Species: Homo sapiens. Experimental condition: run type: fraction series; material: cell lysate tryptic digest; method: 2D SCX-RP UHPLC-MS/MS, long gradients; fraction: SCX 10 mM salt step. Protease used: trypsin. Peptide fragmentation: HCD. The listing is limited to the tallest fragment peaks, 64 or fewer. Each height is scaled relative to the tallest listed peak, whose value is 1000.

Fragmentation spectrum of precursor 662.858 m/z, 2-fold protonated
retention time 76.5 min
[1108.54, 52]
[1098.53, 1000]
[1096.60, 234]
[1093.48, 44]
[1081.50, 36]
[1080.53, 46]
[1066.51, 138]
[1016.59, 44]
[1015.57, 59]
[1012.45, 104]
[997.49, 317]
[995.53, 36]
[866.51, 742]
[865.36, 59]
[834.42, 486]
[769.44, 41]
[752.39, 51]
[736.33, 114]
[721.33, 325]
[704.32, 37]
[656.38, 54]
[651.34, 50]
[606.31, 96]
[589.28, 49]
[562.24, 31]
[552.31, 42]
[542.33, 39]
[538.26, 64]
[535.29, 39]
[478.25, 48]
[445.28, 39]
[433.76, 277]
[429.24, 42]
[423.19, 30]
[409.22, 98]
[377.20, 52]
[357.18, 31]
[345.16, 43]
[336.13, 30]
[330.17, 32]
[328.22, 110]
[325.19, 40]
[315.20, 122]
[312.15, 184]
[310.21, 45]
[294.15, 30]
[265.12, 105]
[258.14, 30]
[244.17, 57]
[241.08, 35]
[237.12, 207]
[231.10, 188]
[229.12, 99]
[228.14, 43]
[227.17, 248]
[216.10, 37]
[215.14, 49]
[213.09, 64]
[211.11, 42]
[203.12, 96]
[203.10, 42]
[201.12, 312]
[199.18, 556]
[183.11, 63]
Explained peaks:
377.20 → y3 +TQ(deam)K
478.25 → y4 +T
606.31 → y5 +Q
721.33 → y6 +D
834.42 → y7 +L
997.49 → y8 +Y
1098.53 → y9 +T
227.17 → b2 +LI
328.22 → b3 +T
258.14 → y2-H2O
589.28 → y5-NH3
1080.53 → y9-H2O
1081.50 → y9-NH3
310.21 → b3-H2O
199.18 → a2
201.12 → int. LD-CO
203.10 → int. TT
213.09 → int. TQ(deam)-H2O
215.14 → int. IT
229.12 → int. LD
231.10 → int. TQ(deam)
237.12 → int. TY-CO
265.12 → int. TY
357.18 → int. LDQ
Proposed peptide: LITYLDQTTQ(deam)K [0.99]
Molecular formula: C59H97N13O21
From protein: Cullin-4B (CUL4B, Q13620)
Location: 428-438
Organism: Homo sapiens
Measured neutral mass: 1323.701 Da
Stretches of unproven order: T9-K11